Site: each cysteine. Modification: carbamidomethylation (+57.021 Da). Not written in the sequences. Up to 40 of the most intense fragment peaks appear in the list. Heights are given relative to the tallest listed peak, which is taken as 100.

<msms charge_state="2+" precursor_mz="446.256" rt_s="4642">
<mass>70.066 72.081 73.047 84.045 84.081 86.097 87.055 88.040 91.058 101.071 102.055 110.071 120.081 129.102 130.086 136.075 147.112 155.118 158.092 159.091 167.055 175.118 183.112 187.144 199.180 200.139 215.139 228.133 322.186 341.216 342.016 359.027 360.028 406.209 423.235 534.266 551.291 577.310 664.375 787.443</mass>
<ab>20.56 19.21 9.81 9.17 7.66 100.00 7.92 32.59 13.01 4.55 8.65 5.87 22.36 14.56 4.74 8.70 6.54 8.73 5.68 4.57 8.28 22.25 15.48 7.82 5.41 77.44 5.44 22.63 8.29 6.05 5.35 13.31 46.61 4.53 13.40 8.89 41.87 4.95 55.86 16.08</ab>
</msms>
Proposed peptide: NLIQTFR
Reliability: 0.99
Molecular formula: C40H66N12O11; Intensity explained: 58%; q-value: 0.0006; Source protein: Putative RNA polymerase II subunit B1 CTD phosphatase Rpap2 (Rpap2, Q8VC34); Location: 539-545; Taxon: Mus musculus; Order not shown by the fragments: N1-L2
Assigned peaks: 86.097 = immonium L/I, 200.139 = a2+, 664.375 = y5+, 551.291 = y4+, 228.133 = b2+, 120.081 = immonium F, 175.118 = y1+, 423.235 = y3+, 84.045 = immonium Q-NH3, 534.266 = y4-NH3+, 322.186 = y2+, 87.055 = a1+, 341.216 = b3+, 158.092 = y1-NH3+, 101.071 = immonium Q, 406.209 = y3-NH3+

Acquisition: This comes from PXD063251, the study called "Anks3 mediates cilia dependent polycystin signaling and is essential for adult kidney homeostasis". Sample organism: Mus musculus. Experimental condition: strain: Pkd1 flox/flox; Pax8rtTA; TetOCre; material: primary kidney cell culture; extract: anti-Anks3 immunoprecipitate, 75 kDa gel band. Digestion of the proteins employed trypsin. Instrument = Q Exactive Plus.